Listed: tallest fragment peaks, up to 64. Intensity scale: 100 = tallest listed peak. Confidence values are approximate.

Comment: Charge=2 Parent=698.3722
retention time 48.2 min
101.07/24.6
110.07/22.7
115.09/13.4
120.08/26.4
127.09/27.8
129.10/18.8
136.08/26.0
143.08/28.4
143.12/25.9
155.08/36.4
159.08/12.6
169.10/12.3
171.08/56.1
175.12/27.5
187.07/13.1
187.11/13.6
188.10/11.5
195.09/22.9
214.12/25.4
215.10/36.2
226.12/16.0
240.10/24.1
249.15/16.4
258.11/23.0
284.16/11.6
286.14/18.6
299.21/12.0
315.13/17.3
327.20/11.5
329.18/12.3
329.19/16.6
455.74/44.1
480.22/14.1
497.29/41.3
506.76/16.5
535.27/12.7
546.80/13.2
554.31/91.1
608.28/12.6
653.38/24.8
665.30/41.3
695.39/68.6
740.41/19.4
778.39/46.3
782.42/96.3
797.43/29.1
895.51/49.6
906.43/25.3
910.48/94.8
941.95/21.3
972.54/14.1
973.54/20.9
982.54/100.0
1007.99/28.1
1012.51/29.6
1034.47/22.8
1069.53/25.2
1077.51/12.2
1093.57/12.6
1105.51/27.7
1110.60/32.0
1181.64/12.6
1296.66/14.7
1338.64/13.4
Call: VN[Deamidated]AQSLSPYLFR (0.99)
Calculated monoisotopic mass: 1394.7194 Da; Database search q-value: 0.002; Precursor neutral mass: 1394.730 Da; Order not shown by the fragments: P8-F11
Identified fragments:
982.54 → y8
782.42 → y6
695.39 → y5
895.51 → y7
215.10 → b2
1110.60 → y9
175.12 → y1
120.08 → imm(F)
136.08 → imm(Y)
101.07 → imm(Q)
286.14 → b3
315.13 → internal N[Deamidated]AQ
1296.66 → y11
187.11 → a2
546.80 → y9-H2O++
1181.64 → y10
1093.57 → y9-NH3
329.18 → internal QSL

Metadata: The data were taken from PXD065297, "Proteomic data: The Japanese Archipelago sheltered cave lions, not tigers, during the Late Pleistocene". Sample conditions: organism: Panthera leo; material: bone; setting: modern museum specimen; extract: ammonium bicarbonate extraction, trypsin digestion. Enzyme used for proteolysis: trypsin. Measured on Orbitrap Exploris 480 (HCD).